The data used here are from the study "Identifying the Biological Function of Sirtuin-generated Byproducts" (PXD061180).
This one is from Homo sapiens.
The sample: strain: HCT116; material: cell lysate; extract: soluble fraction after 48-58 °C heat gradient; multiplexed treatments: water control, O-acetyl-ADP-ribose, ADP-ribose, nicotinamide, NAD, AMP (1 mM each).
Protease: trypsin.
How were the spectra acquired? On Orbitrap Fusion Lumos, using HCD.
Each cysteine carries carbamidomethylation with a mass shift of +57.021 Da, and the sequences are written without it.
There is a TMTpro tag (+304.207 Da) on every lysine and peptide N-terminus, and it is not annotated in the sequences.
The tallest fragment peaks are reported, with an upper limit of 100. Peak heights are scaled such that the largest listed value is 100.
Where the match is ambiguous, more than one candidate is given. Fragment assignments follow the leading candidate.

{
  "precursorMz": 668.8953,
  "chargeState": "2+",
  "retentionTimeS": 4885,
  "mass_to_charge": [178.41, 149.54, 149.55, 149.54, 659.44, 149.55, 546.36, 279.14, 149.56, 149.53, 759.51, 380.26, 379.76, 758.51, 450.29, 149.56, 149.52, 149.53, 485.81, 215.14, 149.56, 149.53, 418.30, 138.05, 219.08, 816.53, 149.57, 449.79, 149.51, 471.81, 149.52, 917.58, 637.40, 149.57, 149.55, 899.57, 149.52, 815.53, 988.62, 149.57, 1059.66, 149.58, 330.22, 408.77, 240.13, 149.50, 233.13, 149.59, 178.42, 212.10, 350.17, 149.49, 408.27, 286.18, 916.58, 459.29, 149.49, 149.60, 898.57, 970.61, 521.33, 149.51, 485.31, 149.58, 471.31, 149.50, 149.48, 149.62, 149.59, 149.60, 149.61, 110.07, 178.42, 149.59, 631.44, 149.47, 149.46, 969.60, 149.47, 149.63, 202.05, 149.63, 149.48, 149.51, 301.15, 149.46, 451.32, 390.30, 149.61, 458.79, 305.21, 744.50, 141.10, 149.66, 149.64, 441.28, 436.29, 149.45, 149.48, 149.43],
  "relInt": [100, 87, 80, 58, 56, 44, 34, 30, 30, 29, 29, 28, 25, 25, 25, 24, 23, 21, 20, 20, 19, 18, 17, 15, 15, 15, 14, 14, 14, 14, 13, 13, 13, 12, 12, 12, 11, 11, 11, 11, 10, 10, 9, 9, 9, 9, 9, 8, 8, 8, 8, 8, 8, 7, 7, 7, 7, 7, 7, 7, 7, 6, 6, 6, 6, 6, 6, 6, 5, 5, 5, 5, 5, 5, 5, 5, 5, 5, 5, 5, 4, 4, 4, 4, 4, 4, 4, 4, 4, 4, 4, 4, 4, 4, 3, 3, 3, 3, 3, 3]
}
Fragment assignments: y2 at 279.14, y3 at 350.17, b1 at 418.30, b2 at 546.36, b3 at 659.44, b4 at 758.51, b5 at 815.53, b6 at 916.58, y2-CH4SO at 215.14, y3-CH4SO at 286.18, b6-H2O at 898.57, b7-H2O at 969.60, a1 at 390.30, a3 at 631.44, tag ion at 305.21
Interpretation: LQLVGTAAM(ox)L
Estimated confidence: 99%
Mods: oxidation on M9
Chemical formula: C53[13C]7H106N12[15N]2O17S
Intensity explained: 17%
Termini: one end was not made by the enzyme